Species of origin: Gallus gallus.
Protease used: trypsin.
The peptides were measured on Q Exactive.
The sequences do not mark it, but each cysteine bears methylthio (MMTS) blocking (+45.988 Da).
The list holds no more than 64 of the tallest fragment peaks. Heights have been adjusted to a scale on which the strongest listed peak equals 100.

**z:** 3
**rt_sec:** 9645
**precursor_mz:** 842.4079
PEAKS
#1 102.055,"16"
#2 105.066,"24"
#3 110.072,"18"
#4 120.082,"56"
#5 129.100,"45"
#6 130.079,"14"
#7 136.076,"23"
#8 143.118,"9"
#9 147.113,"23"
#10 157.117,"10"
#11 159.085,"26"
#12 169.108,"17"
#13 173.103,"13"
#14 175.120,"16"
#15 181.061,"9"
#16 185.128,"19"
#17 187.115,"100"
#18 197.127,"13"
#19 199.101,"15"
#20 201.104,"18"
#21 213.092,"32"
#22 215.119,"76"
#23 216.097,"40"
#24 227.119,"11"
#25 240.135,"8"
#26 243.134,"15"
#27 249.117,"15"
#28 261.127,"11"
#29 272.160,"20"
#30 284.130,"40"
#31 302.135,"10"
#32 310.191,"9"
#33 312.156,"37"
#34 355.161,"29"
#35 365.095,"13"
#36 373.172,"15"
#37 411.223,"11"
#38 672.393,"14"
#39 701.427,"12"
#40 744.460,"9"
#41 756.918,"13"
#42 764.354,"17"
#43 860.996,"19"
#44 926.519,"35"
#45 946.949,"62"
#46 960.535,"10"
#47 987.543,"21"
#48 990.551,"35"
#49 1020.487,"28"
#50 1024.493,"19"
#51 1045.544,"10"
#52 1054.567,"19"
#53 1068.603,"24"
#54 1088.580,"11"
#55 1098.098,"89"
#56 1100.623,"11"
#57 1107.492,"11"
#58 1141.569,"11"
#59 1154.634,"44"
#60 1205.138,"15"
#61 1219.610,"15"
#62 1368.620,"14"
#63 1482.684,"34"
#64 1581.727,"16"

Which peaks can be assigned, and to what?
102.055 (imm. E) | 120.082 (imm. F) | 147.113 (y(1)) | 272.160 (int. SAL) | 302.135 (b(3)) | 312.156 (int. PDV) | 355.161 (b(4)-H2O) | 373.172 (b(4)) | 411.223 (int. PDVV) | 744.460 (y(6)) | 946.949 (y(16)++) | 960.535 (y(8)) | 1020.487 (y(17)++) | 1368.620 (y(11)) | 1482.684 (y(12)) | 1581.727 (y(13))

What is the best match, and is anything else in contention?
DVSALFPDVVNCMQTDNLELKK, 0.99

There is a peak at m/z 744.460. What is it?
m/z 744.460 is due to y(6), that is, the last 6 residues (NLELKK), charge 1+.